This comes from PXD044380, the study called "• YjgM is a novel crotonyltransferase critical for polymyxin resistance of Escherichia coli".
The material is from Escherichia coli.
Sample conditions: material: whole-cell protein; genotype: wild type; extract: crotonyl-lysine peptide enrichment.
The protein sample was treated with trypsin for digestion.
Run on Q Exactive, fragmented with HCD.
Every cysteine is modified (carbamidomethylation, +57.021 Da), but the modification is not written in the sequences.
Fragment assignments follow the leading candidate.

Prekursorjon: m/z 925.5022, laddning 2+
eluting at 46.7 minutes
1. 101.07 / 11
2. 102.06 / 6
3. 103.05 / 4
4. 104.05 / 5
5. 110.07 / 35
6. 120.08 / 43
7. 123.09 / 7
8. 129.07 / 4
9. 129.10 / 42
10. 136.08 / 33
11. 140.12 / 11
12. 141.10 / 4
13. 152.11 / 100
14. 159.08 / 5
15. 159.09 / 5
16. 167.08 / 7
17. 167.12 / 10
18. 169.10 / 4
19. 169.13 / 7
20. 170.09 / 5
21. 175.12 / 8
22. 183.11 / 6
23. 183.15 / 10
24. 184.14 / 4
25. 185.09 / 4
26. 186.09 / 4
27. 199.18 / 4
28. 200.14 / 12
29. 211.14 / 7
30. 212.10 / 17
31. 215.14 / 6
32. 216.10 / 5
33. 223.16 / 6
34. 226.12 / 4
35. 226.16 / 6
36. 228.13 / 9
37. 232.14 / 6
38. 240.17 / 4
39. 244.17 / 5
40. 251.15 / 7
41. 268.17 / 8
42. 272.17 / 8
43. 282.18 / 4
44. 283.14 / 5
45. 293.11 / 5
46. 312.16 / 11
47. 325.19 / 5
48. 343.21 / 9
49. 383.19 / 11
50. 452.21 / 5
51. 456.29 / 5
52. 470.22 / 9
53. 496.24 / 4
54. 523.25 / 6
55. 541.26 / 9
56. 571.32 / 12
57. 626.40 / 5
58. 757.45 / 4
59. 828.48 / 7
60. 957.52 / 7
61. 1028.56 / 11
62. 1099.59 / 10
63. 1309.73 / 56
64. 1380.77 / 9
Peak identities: 175.12 y(1); 272.17 y(2); 343.21 y(3); 456.29 y(4); 626.40 y(6); 828.48 y(8); 957.52 y(9); 1028.56 y(10); 1099.59 y(11); 1309.73 y(13); 1380.77 y(14); 159.08 b(2); 470.22 b(4); 541.26 b(5); 452.21 b(4)-H2O; 523.25 b(5)-H2O; 282.18 internal APL; 383.19 internal ADK(cr); 102.06 imm E; 104.05 imm M
Possible identities:
  SADK(cr)APLAAEAMGIIAPR | 0.90
Modifications: crotonylation on K4
Monoisotopic mass: 1848.9768 Da
Precursor error: +7.1 ppm
Backbone bonds with an ion: 12 of 17
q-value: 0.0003
Protein: Acetyl-coenzyme A carboxylase carboxyl transferase subunit alpha (accA, P0ABD6)
Precursor neutral mass: 1848.990 Da
Residues the ladder does not order: S1-A2, D3-K4, P6-L7, A11-M12, G13-I14